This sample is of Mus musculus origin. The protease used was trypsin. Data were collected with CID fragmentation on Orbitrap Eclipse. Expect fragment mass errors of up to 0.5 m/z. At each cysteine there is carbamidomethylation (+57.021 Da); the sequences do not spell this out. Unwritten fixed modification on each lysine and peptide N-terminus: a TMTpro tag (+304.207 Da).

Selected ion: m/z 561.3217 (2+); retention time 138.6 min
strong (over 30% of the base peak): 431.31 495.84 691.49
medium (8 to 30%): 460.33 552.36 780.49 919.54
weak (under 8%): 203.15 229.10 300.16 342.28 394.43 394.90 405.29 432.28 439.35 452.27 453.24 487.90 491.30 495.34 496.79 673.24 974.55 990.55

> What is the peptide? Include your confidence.
WSLPMAL
Reliability: very strong, 98%

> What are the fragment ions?
- b3, 691.49
- y4, 431.31
- parent-H2O^2+, 552.36
- b5, 919.54
- b6, 990.55
- y2, 203.15
- y4 isotope, 432.28
- b1, 491.30

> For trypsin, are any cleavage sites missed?
None present.